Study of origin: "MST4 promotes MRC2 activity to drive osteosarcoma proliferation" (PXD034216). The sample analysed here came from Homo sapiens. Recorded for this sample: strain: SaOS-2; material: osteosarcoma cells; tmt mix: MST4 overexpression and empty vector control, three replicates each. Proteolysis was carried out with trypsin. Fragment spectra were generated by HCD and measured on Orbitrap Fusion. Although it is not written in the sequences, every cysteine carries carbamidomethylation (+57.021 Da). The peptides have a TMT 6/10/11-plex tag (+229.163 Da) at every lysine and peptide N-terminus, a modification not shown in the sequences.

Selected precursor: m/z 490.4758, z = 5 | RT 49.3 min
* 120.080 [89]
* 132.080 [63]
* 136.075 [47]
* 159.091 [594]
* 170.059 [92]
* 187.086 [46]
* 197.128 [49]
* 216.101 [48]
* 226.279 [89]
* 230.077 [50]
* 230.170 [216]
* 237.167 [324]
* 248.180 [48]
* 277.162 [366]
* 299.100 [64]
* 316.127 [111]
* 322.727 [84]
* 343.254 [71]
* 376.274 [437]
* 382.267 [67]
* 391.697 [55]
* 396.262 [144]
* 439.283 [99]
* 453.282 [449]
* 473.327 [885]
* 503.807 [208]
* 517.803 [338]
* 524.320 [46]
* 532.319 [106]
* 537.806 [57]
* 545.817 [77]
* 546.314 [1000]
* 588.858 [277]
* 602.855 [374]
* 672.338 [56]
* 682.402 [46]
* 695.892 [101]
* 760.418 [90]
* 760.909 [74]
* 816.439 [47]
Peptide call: KGFNEGLWEIDNNPK
Posterior probability: 0.99
Modified residues: only the fixed ones
Matched intensity: 72%
Protein: PC4 and SFRS1-interacting protein (PSIP1, O75475)
Residues: 75-89
Observed mass: 2447.343 Da
Peak identities: y1 at 376.274 | y2 at 473.327 | y2(2+) at 237.167 | y5 at 816.439 | b2(2+) at 322.727 | b3(2+) at 396.262 | b4(2+) at 453.282 | b5(2+) at 517.803 | b6(2+) at 546.314 | b7(2+) at 602.855 | b8(2+) at 695.892 | b9(2+) at 760.418 | b6-NH3(2+) at 537.806 | int. DN at 230.077 | int. WE at 316.127 | imm. F at 120.080 | imm. W at 159.091 | intact tag at 230.170